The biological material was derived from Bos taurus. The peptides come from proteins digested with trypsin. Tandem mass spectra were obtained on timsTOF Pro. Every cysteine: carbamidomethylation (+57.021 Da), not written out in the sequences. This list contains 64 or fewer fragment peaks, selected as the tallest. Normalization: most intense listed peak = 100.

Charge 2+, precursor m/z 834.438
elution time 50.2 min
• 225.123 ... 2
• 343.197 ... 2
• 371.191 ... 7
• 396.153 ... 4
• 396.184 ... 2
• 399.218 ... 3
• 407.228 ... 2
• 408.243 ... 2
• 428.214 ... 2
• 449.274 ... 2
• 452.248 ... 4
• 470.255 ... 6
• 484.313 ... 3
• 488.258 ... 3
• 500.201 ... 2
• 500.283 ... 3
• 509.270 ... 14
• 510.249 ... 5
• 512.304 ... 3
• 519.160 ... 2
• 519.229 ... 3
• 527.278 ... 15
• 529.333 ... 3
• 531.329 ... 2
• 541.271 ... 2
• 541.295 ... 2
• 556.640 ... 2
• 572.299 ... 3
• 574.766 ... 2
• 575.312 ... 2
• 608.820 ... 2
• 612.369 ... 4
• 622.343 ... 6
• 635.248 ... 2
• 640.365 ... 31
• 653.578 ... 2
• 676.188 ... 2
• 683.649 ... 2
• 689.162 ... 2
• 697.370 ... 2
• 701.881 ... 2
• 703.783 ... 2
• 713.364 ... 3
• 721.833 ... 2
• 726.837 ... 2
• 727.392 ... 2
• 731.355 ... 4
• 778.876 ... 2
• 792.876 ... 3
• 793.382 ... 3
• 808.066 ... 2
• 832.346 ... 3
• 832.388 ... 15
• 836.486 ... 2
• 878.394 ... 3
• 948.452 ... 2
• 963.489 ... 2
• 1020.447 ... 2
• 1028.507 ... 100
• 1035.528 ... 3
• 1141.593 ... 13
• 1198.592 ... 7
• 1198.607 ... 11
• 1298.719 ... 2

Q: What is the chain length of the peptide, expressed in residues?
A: The peptide is 15 residues long.

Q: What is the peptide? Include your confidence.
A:
1. ELQVGIPVTNEQGQR (99%)

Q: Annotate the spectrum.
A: 225.123 = b2-H2O | 343.197 = a3 | 371.191 = b3 | 452.248 = b4-H2O | 470.255 = b4 | 488.258 = y4 | 509.270 = b5-H2O | 510.249 = b5-NH3 | 527.278 = b5 | 612.369 = a6 | 640.365 = b6 | 713.364 = y13++ | 832.388 = y7 | 836.486 = b8 | 1028.507 = y9 | 1141.593 = y10 | 1198.607 = y11